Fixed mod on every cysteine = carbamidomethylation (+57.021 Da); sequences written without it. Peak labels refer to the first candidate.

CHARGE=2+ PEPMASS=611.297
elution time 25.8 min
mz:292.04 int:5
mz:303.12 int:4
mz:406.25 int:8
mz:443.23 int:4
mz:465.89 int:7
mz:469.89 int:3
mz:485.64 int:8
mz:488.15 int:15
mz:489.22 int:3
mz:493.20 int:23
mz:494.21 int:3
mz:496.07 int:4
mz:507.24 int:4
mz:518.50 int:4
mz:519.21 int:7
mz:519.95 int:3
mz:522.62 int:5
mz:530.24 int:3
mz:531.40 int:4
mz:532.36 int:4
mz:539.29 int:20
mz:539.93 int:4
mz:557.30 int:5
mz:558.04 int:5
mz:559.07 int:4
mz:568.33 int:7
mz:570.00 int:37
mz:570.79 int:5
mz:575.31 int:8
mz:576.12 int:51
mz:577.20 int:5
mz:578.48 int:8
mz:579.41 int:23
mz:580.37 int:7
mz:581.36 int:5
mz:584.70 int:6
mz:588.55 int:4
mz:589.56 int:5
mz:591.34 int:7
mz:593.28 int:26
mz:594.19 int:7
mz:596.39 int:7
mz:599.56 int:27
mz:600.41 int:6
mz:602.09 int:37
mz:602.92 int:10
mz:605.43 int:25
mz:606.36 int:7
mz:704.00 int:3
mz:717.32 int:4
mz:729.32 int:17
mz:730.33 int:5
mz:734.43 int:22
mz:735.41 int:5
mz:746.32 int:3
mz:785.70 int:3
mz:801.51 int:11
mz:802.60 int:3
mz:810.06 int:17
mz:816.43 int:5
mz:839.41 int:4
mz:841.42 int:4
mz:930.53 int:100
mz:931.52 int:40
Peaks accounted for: 406.25 is y4+; 493.20 is y5+ +S; 734.43 is y7+ +QI; 930.53 is y9+ +PV; 539.29 is y10++ +M(ox); 292.04 is b3+ +SGM(ox); 488.15 is b5+ +PV; 729.32 is b7+ +QI; 602.09 is p-H2O++; 489.22 is b5+ isotope; 494.21 is y5+ isotope; 730.33 is b7+ isotope; 735.41 is y7+ isotope; 931.52 is y9+ isotope
Leading candidate: SGM(ox)PVQISSGSR
Assignment confidence: almost certain
Theoretical neutral mass: 1220.5819 Da; Share of listed intensity explained: 41%; Bond coverage: 5 of 11; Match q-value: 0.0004; Protein: Probable L,D-transpeptidase ErfK/SrfK (erfK, P39176); Protein's organism: Escherichia coli

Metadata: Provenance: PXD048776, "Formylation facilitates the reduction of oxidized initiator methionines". Species: Escherichia coli. Sample conditions: method: C18 nanoLC, Orbitrap Fusion Lumos, positive mode, DDA CID. For digestion, trypsin was used. Ion dissociation was performed by CID. MS2 resolution: low (0.5 m/z tolerance).